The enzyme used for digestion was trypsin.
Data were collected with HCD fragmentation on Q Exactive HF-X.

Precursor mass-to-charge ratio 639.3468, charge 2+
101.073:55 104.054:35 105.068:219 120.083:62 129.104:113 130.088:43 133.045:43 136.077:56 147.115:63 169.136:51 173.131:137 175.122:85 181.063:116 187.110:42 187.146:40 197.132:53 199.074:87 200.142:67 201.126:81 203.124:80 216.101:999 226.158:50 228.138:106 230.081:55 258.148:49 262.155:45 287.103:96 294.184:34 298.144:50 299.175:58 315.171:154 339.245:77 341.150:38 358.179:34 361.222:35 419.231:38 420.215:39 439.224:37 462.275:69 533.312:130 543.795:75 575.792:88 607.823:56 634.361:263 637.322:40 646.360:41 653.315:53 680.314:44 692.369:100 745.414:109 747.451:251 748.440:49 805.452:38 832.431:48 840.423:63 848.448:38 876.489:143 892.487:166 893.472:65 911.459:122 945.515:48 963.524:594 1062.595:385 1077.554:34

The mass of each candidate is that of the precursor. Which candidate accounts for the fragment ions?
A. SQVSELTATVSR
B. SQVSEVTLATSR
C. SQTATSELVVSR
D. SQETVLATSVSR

Candidate A. Matched b and y fragment ions: 12 for A, 8 for B, 5 for C and 5 for D.

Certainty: 99%
Peak annotations:
175.12	y(1)
262.16	y(2)
361.22	y(3)
462.28	y(4)
533.31	y(5)
634.36	y(6)
747.45	y(7)
876.49	y(8)
963.52	y(9)
1062.60	y(10)
216.10	b(2)
315.17	b(3)
945.52	y(9)-18
199.07	b(2)-17
298.14	b(3)-17
173.13	int TV-28
187.11	int VS
200.14	int QV-28
201.13	int TV
228.14	int QV
101.07	Q immonium